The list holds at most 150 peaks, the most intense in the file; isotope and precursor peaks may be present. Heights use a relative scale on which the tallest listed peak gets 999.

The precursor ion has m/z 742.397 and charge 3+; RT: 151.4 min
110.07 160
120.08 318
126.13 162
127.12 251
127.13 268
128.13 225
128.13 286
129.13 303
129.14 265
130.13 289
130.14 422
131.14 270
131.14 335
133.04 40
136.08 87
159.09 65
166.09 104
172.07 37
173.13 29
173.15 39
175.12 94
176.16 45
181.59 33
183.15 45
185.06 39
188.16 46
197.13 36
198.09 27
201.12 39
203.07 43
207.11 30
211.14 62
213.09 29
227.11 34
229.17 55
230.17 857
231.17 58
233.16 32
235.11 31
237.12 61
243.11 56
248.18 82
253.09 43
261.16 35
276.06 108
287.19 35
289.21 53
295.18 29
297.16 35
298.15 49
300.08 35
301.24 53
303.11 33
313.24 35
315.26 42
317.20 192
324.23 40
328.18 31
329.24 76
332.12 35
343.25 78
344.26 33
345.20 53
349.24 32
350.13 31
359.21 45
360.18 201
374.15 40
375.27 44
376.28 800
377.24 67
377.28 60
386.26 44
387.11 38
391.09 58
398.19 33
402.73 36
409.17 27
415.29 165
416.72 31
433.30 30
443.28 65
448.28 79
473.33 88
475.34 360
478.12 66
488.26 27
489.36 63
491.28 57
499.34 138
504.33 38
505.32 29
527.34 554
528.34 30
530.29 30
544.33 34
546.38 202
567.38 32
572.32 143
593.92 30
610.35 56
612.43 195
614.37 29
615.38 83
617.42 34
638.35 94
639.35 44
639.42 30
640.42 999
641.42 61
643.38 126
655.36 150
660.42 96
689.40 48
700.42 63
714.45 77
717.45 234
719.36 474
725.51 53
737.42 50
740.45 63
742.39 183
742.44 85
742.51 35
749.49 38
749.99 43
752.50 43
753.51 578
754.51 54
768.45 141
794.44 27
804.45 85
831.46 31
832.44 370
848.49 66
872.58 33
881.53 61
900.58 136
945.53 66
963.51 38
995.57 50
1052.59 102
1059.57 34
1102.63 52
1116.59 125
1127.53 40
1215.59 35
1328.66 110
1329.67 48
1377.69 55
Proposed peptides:
1. (tmt)-SPLIIFSDC(cam)DMGNAVK(tmt) (99%)
Intensity explained: 64%; Backbone bonds with an ion: 13 of 15; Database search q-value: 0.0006; Protein's organism: Sus scrofa; Observed mass: 2224.169 Da
Explained peaks:
120.08	imm(F)
126.13	reporter ion
127.12	reporter ion
127.13	reporter ion
128.13	reporter ion
128.13	reporter ion
129.13	reporter ion
129.14	reporter ion
130.13	reporter ion
130.14	reporter ion
131.14	reporter ion
131.14	reporter ion
133.04	imm(C(cam))
172.07	int. GN
183.15	int. PL-CO
185.06	int. SD-H2O
203.07	int. SD
207.11	int. FS-CO
211.14	int. PL
230.17	tag ion
231.17	tag ion isotope
233.16	int. IF-CO
235.11	int. FS
243.11	int. GNA
261.16	int. IF
276.06	int. DC(cam)
289.21	a1
303.11	int. MGN
317.20	b1
324.23	int. PLI
332.12	int. FSD-H2O
350.13	int. FSD
374.15	int. MGNA
376.28	y1
377.28	y1 isotope
386.26	a2
391.09	int. DC(cam)D
475.34	y2
478.12	int. SDC(cam)D
499.34	a3
527.34	b3
528.34	b3 isotope
546.38	y3
612.43	a4
640.42	b4
641.42	b4 isotope
660.42	y4
700.42	y5-NH3
717.45	y5
725.51	a5
742.39	precursor 3+
753.51	b5
754.51	b5 isotope
831.46	y6-NH3
848.49	y6
872.58	a6
900.58	b6
963.51	y7
1102.63	b8
1377.69	b10

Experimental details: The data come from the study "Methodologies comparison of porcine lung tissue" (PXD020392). Sample organism: Sus scrofa domesticus. Sample details: material: lung tissue; tmt mix: control and hydrogen sulfide inhalation lung samples; fraction: fraction 4. Protease used: trypsin. Mass spectrometer Orbitrap Fusion Lumos, fragmentation HCD.